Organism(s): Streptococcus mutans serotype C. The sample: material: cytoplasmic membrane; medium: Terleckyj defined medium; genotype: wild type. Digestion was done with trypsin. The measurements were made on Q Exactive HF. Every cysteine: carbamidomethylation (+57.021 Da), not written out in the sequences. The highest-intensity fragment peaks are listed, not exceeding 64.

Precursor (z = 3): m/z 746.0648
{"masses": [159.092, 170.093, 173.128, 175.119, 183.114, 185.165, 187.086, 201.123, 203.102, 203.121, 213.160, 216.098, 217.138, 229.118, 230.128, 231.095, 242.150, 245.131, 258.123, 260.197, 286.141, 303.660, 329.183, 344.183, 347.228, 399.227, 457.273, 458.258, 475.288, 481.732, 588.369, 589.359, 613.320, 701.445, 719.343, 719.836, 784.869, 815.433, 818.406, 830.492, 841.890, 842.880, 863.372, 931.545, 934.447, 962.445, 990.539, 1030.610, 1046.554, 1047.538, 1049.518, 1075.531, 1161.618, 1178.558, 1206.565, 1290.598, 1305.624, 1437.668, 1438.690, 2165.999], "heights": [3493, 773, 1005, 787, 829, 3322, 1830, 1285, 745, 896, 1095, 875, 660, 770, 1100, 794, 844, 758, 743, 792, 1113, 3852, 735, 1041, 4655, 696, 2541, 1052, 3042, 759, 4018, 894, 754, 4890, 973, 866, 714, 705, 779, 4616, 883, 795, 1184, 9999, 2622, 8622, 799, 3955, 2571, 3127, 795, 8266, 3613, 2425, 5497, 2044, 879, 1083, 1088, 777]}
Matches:
1. AWDNRYGVLMVTELLQSLK (confidence 99%)
Chemical formula: C101H162N26O29S; Calculated monoisotopic mass: 2235.1722 Da; Precursor mass error: +0.2 ppm; Protein's organism: Streptococcus mutans; Measured neutral mass: 2235.173 Da
Identified fragments: imm(W) (159.092) | internal VT-CO (173.128) | internal VT-H2O (183.114) | internal VL-CO (185.165) | internal VT (201.123) | internal TE-CO (203.102) | internal VL (213.160) | internal QS (216.098) | internal LM-CO (217.138) | a2 (230.128) | internal TE (231.095) | internal LQ (242.150) | internal LM (245.131) | b2 (258.123) | y2 (260.197) | internal LQS (329.183) | internal TEL (344.183) | y3 (347.228) | y4-H2O (457.273) | y4-NH3 (458.258) | y4 (475.288) | b8^2 (481.732) | y5 (588.369) | y6 (701.445) | y7 (830.492) | b7 (863.372) | y8 (931.545) | a8 (934.447) | b8 (962.445) | y9 (1030.610) | a9 (1047.538) | b9 (1075.531) | b10 (1206.565) | b11 (1305.624)